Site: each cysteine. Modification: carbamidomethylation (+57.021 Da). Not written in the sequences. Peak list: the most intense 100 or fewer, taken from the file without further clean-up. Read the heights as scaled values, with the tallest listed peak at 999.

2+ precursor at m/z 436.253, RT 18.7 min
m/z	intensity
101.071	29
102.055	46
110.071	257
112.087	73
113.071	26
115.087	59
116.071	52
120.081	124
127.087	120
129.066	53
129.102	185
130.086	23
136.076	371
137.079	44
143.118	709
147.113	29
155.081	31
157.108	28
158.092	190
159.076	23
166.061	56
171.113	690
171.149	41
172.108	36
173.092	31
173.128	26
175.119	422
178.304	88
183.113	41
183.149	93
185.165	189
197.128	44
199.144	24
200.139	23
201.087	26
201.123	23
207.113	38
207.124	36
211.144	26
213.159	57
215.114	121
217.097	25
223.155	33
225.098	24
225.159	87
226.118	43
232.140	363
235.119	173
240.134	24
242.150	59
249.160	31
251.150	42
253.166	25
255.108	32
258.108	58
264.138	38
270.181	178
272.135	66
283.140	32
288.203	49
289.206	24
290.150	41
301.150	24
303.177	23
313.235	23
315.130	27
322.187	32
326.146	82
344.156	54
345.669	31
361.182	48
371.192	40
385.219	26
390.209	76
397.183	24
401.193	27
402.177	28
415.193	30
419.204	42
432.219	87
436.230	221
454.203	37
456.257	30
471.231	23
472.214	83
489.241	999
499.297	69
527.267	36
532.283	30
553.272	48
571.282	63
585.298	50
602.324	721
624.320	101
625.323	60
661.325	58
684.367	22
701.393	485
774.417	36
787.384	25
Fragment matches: 175.119 is y1 +R, 232.140 is y2 +G, 361.182 is y3 +E, 432.219 is y4 +A, 489.241 is y5 +G, 602.324 is y6 +L, 701.393 is y7 +V, 171.113 is b2 +AV, 270.181 is b3 +V, 157.108 is y1-H2O, 158.092 is y1-NH3, 215.114 is y2-NH3, 344.156 is y3-NH3, 415.193 is y4-NH3, 471.231 is y5-H2O, 472.214 is y5-NH3, 585.298 is y6-NH3, 684.367 is y7-NH3, 143.118 is a2, 101.071 is internal-GA-CO, 129.066 is internal-GA, 171.149 is internal-VV-CO, 173.092 is internal-AE-CO, 185.165 is internal-VL-CO, 199.144 is internal-VV, 201.087 is internal-AE, 213.159 is internal-VL, 242.150 is internal-LGA, 258.108 is internal-GAE, 315.130 is internal-GAEG, 371.192 is internal-LGAE, 102.055 is immonium E, 112.087 is immonium R-NH3
Proposed peptide: AVVLGAEGR [high]
Mods: none; Chemical formula: C37H66N12O12; Theoretical neutral mass: 870.4923 Da; Explained intensity: 61%; Backbone bonds with an ion: 7 of 8

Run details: This sample is of Scylla paramamosain origin. Proteins were proteolysed with trypsin. Instrument and fragmentation method: Orbitrap Fusion Lumos, HCD.